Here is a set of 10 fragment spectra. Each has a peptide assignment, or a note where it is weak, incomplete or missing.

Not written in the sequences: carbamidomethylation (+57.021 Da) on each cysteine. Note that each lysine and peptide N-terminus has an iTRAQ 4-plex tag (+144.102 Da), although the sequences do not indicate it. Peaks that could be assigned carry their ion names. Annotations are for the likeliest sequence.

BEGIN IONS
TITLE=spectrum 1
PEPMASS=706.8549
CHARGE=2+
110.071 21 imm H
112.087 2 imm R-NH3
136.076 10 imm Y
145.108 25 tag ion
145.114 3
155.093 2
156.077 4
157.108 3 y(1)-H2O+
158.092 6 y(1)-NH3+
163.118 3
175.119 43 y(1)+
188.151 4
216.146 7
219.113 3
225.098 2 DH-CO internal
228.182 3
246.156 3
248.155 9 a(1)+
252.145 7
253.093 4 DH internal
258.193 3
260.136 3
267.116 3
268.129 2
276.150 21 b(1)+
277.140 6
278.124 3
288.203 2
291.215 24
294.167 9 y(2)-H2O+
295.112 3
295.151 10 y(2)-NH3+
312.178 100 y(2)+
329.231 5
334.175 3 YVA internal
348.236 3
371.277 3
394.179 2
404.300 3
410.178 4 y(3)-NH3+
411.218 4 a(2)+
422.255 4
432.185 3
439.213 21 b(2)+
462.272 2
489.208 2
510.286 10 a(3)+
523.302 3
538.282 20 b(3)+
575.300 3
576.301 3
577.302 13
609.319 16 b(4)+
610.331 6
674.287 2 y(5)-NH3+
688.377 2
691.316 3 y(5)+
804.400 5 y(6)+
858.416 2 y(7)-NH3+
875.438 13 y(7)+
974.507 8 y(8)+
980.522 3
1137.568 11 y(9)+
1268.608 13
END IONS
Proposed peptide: MYVALTYDHR
Assignment confidence: very high, 99%
Not ruled out: none

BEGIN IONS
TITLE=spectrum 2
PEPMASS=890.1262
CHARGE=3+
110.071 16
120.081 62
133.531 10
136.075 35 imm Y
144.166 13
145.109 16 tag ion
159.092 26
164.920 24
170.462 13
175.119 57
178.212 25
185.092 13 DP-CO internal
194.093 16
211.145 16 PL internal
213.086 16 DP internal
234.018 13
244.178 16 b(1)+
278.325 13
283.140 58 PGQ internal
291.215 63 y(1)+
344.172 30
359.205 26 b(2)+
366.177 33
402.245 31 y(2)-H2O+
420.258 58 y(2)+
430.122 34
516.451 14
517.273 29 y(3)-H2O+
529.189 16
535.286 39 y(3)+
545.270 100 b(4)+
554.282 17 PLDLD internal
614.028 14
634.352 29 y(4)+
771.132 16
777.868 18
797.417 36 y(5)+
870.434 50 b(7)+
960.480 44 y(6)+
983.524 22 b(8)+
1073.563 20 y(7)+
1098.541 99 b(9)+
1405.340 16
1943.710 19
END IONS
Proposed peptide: VN[Deamidated]GEPLDLDPGQTLIYYVDEK via the M+1 peak
Assignment confidence: high, 90%
Not ruled out: none

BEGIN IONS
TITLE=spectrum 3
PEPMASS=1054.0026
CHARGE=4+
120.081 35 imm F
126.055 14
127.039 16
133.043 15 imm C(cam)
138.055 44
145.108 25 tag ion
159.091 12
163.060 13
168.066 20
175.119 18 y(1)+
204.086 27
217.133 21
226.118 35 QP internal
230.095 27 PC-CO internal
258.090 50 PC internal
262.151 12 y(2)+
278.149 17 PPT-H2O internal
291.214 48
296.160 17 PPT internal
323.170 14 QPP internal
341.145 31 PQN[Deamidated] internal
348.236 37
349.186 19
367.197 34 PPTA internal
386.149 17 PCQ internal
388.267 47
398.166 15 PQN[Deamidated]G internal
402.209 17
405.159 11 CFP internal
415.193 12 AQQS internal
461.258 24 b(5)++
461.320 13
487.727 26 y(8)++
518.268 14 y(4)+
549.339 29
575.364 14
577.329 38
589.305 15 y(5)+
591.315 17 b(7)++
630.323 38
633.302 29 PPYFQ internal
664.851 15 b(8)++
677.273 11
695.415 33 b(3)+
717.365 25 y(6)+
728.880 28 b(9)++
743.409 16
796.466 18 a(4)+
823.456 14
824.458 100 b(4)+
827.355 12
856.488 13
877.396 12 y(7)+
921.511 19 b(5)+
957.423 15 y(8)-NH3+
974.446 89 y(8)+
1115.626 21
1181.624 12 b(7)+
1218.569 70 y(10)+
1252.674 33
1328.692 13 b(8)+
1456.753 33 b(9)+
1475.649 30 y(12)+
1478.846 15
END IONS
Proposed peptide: FMKEPPYFQPPTAPLPQN[Deamidated]GCFPCPFPCQAQQSR via the M+1 peak
Assignment confidence: moderate, 75%
Not ruled out: FMKEPPYFQPPTAPLPQNGCFPCPFPCQAQQSR via the M+2 peak - very low, 10%; anything else - very low, 15%
Deamidation and a 13C precursor both add about 1 Da.

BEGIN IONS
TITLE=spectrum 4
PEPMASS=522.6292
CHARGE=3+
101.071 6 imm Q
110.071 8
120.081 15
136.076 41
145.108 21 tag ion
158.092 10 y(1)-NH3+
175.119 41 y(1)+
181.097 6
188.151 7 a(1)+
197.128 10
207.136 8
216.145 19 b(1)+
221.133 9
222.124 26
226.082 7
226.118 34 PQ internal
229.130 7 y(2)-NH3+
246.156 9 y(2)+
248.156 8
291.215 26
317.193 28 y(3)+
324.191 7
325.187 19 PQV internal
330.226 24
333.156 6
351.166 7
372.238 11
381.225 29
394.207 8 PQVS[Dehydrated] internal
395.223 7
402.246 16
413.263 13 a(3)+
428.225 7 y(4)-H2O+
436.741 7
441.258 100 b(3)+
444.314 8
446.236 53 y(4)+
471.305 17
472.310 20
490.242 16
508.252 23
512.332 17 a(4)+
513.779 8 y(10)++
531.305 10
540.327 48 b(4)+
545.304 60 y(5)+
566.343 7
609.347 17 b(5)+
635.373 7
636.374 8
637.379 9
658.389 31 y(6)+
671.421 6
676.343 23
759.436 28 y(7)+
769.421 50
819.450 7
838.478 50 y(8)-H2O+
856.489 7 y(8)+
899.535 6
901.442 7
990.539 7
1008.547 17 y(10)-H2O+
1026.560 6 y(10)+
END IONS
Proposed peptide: APQVS[Dehydrated]TPTLVEAAR
Assignment confidence: low, 55%
Not ruled out: APQVST[Dehydrated]PTLVEAAR - very low, 30%; anything else - very low, 15%
The doubt is over which residue is modified.

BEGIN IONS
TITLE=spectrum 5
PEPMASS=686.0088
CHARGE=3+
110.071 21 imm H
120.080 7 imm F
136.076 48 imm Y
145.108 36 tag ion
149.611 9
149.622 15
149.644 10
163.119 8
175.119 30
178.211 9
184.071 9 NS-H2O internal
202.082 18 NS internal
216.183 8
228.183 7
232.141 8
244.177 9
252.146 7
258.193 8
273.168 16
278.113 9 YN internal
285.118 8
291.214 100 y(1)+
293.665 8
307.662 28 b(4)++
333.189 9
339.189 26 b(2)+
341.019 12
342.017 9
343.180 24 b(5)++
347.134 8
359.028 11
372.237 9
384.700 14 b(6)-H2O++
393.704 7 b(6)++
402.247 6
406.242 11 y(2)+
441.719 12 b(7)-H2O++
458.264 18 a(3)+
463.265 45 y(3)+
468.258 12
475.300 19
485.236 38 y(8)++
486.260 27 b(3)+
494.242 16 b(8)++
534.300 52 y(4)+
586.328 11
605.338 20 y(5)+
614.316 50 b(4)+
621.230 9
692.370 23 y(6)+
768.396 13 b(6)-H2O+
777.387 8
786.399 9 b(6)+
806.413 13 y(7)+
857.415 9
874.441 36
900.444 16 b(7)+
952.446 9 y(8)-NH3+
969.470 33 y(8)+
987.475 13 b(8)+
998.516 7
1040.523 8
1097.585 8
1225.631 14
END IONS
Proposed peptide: GHFQATNSVYNSAAGDK via the M+1 peak
Assignment confidence: very high, 99%
Not ruled out: none

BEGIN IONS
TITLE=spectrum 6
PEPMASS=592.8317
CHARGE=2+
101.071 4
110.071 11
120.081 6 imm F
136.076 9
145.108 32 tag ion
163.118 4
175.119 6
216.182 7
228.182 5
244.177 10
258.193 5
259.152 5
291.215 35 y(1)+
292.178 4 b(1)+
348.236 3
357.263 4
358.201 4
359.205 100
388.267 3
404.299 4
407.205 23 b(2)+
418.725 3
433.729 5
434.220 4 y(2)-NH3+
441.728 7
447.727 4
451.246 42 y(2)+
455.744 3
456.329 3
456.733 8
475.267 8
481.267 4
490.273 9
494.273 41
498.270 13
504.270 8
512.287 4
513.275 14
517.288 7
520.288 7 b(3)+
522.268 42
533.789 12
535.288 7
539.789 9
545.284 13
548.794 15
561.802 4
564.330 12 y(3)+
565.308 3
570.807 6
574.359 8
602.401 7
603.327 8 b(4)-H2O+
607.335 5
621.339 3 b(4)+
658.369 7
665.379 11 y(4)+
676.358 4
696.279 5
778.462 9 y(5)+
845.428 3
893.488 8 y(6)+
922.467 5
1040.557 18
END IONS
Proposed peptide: FDLTLCK
Assignment confidence: very high, 99%
Not ruled out: none

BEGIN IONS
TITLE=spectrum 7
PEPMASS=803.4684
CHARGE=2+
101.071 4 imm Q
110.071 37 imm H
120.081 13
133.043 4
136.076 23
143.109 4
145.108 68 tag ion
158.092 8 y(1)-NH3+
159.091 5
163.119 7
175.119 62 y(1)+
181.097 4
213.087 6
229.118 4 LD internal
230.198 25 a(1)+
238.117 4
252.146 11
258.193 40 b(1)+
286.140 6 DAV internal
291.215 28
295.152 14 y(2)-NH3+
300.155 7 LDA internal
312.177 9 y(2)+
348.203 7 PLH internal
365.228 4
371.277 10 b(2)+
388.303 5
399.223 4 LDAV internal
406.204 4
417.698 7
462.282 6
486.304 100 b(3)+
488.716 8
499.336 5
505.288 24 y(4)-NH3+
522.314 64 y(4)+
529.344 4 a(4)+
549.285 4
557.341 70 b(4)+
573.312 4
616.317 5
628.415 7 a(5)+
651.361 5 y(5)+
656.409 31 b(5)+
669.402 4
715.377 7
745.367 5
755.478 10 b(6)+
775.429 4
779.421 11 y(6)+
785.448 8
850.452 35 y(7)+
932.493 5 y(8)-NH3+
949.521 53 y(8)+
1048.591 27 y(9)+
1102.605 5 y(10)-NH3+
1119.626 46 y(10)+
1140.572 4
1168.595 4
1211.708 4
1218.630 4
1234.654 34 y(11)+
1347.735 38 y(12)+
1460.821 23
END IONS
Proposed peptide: ILDAVVAQEPLHR via the M+1 peak
Assignment confidence: very high, 99%
Not ruled out: none

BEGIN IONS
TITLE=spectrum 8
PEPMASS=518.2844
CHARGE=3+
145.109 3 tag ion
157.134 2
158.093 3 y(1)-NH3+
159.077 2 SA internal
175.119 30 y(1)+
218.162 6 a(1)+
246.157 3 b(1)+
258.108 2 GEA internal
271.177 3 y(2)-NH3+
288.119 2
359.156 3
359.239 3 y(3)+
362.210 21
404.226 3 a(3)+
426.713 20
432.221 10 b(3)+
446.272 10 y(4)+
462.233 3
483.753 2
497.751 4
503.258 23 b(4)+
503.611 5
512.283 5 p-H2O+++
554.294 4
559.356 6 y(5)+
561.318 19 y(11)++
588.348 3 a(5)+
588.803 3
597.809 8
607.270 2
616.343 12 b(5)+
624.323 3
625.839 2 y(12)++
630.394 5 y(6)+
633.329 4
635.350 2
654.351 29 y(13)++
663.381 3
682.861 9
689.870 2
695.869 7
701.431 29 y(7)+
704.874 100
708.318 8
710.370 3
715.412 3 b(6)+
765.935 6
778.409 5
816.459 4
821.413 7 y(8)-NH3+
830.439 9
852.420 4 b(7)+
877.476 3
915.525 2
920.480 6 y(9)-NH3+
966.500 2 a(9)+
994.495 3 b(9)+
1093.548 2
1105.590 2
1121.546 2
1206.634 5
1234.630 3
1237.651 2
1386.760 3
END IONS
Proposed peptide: TGEAIVDAALSALR, carrying a sodium ion in place of a proton (+21.982 Da) at an undetermined site
Assignment confidence: high, 90%
Not ruled out: none

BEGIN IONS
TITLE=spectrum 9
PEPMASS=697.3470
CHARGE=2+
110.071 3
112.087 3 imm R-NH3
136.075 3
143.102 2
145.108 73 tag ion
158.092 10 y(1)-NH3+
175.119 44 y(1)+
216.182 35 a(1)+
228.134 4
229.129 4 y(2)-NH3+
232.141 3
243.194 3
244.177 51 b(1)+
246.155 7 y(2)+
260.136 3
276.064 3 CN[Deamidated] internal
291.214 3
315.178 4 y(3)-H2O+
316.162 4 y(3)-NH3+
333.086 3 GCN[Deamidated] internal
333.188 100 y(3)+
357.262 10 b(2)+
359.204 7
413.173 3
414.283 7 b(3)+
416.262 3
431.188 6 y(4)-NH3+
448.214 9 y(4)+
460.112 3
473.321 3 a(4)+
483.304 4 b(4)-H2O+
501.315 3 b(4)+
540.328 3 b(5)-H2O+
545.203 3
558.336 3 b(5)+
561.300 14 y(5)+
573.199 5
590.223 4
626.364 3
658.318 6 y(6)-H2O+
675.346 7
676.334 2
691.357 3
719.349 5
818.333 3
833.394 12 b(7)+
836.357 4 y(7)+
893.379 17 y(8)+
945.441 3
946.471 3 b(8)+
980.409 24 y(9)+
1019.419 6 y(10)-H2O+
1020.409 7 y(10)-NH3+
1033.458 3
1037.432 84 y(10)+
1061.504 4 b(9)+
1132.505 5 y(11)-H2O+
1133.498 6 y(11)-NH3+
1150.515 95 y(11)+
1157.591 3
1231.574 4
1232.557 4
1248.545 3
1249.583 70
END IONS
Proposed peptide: VIGSGCN[Deamidated]LDSAR
Assignment confidence: very high, 99%
Not ruled out: none

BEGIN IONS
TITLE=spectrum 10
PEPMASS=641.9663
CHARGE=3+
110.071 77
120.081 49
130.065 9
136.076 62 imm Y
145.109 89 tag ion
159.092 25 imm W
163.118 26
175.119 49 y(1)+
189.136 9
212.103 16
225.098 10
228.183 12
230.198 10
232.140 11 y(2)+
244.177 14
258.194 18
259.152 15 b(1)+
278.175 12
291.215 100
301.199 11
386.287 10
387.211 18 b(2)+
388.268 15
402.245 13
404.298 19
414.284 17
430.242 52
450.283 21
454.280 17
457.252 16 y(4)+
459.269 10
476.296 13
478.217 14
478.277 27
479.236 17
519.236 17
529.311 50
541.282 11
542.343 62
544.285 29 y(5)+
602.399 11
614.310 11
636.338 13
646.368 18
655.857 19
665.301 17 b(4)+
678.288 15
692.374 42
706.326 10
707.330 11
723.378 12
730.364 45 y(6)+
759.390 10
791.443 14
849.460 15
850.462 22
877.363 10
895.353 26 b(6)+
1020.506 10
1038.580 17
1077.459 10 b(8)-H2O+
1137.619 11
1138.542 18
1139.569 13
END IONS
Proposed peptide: NQYDN[Deamidated]DVTVWSPQGR
Assignment confidence: high, 95%
Not ruled out: none

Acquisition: The analysed material came from Mus musculus. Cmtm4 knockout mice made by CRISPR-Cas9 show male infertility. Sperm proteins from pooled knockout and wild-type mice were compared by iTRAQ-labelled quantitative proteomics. Sample conditions: material: sperm; itraq mix: Cmtm4 knockout and wild type. The protein sample was treated with trypsin for digestion. MS instrument: Q Exactive.